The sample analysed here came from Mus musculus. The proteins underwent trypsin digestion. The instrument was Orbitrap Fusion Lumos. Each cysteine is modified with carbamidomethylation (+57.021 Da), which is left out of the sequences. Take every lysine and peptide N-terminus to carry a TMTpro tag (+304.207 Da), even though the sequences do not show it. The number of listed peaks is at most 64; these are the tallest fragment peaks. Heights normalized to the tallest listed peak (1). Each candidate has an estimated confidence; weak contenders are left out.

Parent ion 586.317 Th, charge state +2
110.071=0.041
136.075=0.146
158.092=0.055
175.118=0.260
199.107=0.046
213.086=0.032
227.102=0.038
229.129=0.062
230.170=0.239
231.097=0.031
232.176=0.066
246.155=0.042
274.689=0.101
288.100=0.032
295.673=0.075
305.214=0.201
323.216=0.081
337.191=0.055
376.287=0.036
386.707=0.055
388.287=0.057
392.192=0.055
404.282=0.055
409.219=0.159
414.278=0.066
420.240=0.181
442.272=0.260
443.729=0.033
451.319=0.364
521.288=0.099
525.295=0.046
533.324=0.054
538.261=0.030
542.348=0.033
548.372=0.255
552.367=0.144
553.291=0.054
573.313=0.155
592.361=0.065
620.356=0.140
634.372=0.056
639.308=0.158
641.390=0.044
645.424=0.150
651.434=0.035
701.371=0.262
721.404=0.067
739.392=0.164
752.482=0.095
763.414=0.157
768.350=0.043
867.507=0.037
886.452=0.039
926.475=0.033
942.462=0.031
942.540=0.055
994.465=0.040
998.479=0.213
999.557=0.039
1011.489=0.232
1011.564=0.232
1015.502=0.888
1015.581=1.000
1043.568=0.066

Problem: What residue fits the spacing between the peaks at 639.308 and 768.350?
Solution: The residue mass of glutamate (E) is 129.043, which matches the gap of 129.042.

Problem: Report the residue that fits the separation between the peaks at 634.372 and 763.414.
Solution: The two peaks differ by 129.042; this matches glutamate (E), residue mass 129.043.

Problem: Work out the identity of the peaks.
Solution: 175.118 [y1], 305.214 [intact tag], 409.219 [y3], 639.308 [y5], 763.414 [b4], 136.075 [Imm-Y], 229.129 [y2-NH3], 634.372 [b3], 392.192 [y3-NH3], 158.092 [y1-NH3], 404.282 [b1], 533.324 [b2], 768.350 [y6], 246.155 [y2], 376.287 [a1], 926.475 [b5], 538.261 [y4]

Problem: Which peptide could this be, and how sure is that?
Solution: VETEYAR
ID confidence: 99%
Other contenders: none close

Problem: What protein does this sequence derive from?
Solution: Transcriptional enhancer factor TEF-5 (Tead3, P70210), residues 350 to 356; the same sequence is also encoded elsewhere (other genes: 3).